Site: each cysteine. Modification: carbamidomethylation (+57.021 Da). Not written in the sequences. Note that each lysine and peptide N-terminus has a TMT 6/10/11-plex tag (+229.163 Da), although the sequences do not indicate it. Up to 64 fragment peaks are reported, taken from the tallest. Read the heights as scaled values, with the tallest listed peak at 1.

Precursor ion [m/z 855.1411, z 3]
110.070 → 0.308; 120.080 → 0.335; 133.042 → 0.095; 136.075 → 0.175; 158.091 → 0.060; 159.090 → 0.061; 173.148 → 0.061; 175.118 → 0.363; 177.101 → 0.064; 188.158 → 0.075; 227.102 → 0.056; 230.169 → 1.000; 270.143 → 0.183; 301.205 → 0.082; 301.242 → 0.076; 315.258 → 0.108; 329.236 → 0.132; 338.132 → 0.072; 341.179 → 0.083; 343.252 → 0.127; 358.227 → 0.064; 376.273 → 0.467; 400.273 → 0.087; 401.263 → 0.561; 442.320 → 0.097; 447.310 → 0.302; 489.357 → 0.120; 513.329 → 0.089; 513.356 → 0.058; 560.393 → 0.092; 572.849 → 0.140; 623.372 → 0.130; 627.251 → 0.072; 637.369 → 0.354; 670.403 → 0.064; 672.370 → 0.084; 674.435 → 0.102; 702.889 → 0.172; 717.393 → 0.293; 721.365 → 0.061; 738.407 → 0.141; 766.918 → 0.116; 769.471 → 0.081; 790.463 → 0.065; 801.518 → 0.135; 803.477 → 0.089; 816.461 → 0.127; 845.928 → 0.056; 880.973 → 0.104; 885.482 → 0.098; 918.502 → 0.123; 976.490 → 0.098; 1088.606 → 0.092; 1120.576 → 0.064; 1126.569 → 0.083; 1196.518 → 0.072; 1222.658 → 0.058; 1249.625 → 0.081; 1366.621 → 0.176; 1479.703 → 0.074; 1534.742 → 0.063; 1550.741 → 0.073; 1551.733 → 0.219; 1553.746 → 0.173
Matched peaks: cleaved tag = 230.169; a_1 = 301.242; b_1 = 329.236; y_1 = 376.273; b_3^2 = 401.263; y_2 = 447.310; y_3 = 560.393; b_6^2 = 572.849; b_7^2 = 637.369; y_4 = 674.435; b_8^2 = 702.889; b_9^2 = 738.407; b_10^2 = 766.918; b_3 = 801.518; y_5 = 803.477; b_12^2 = 880.973; y_6 = 918.502; y_8 = 1088.606
Call: VKN[Deamidated]LTEEMAGLDENIAK
Reliability: secure, 99%
Molecular formula: C103[13C]12H194N23[15N]3O36S; Theoretical neutral mass: 2562.4183 Da; Precursor error: -6.6 ppm; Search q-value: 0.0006; Observed mass: 2562.401 Da; Stretches of unproven order: K2-N3, L4-E6

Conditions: The digesting enzyme was trypsin. The fragments were produced by HCD.